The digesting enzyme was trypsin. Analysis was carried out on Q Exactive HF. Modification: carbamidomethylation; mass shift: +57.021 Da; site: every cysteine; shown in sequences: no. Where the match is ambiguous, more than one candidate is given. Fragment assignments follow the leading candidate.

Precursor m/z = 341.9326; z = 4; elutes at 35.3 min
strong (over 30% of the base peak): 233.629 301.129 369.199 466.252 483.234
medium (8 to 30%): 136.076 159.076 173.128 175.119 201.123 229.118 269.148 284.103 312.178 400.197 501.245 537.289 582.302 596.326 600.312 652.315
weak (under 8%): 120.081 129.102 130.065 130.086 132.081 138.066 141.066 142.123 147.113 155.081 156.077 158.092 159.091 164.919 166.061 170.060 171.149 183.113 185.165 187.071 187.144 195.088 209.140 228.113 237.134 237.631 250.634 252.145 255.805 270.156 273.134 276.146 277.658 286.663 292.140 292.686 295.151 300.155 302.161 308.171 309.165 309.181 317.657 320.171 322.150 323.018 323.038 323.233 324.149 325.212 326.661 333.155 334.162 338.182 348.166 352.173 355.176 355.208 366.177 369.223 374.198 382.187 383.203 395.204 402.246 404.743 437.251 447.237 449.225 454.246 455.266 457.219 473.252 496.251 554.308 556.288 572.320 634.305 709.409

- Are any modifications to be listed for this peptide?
  None.

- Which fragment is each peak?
  175.12: y1 +R, 312.18: y2 +H, 369.20: y3 +G, 466.25: y4 +P, 233.63: y4(2+), 537.29: y5 +A, 269.15: y5(2+), 652.32: y6 +D, 326.66: y6(2+), 383.20: y7(2+) +I, 255.81: y7(3+), 301.13: b2 +YH, 400.20: b3 +V, 501.25: b4 +T, 600.31: b5 +V, 158.09: y1-NH3, 295.15: y2-NH3, 352.17: y3-NH3, 449.23: y4-NH3, 634.31: y6-H2O, 317.66: y6-H2O(2+), 374.20: y7-H2O(2+), 382.19: b3-H2O, 483.23: b4-H2O, 582.30: b5-H2O, 273.13: a2, 473.25: a4, 572.32: a5, 155.08: PG internal, 159.08: DA-CO internal, 173.13: VT-CO internal, 183.11: VT-H2O internal, 187.07: DA internal, 195.09: GH internal, 201.12: VT internal, 209.14: HV-CO internal, 229.12: ID internal, 237.13: HV internal, 292.14: PGH internal, 300.16: IDA internal, 320.17: HVT-H2O internal, 338.18: HVT internal, 437.25: HVTV internal, 136.08: Y immonium

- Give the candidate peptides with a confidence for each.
  YHVTVIDAPGHR, probability 0.99

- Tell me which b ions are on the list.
  b2, b3, b4 and b5.

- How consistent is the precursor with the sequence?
  We calculate m/z 341.9322, so the error is +1.2 ppm.